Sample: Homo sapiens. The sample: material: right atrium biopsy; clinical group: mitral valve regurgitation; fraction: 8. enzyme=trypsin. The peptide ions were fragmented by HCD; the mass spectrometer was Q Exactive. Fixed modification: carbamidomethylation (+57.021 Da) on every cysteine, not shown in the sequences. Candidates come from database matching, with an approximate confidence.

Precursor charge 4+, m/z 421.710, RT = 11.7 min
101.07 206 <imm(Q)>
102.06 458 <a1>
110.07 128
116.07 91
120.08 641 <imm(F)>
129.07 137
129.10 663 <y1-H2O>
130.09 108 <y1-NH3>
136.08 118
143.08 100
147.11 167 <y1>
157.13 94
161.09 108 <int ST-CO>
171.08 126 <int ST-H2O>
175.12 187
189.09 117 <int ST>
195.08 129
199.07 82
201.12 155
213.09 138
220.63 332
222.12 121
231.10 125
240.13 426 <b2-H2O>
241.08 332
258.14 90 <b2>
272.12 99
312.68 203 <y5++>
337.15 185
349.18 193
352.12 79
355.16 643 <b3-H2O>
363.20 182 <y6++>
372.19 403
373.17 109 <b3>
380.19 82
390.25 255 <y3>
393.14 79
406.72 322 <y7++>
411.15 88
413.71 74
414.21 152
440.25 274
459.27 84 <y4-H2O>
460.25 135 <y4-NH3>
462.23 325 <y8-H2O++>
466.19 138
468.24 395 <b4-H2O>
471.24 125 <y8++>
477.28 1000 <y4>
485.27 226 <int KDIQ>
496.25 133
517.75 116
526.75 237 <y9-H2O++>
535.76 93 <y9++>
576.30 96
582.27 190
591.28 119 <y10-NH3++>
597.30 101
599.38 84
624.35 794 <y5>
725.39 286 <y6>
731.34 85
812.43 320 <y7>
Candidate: EKDIQEESTFSSRK (99%)
Intensity explained: 65%
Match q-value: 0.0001
Protein's organism: Homo sapiens
Stretches of unproven order: E1-K2, I4-Q5, S12-R13